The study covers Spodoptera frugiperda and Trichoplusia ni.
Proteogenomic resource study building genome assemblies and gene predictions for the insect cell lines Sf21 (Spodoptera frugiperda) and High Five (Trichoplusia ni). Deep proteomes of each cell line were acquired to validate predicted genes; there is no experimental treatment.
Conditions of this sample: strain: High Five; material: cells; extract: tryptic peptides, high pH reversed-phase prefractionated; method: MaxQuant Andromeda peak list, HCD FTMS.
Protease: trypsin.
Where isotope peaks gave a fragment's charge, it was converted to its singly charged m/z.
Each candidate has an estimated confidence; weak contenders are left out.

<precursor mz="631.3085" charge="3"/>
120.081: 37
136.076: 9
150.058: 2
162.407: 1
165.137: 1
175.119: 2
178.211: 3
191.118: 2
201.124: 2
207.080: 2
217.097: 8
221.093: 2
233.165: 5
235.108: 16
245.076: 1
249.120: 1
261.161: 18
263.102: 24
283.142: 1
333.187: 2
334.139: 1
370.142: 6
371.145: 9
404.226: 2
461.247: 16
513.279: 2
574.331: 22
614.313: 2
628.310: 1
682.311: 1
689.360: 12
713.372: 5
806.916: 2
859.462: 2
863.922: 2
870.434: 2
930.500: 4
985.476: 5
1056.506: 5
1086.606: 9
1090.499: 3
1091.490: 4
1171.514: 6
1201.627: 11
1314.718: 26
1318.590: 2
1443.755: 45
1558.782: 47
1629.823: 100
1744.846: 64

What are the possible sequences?
FDADELDRAGIDLGATGR 0.99

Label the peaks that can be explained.
120.08 (immonium F), 175.12 (y1), 235.11 (a2), 245.08 (int. DE), 263.10 (b2), 333.19 (y3), 334.14 (b3), 404.23 (y4), 461.25 (y5), 574.33 (y6), 689.36 (y7), 713.37 (y14-H2O(2+)), 859.46 (y9), 863.92 (y17-H2O(2+)), 930.50 (y10), 1086.61 (y11), 1201.63 (y12), 1314.72 (y13), 1318.59 (b12), 1443.76 (y14), 1558.78 (y15), 1629.82 (y16), 1744.85 (y17)

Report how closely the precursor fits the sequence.
theoretical_mz=631.3097; error=-1.8 ppm.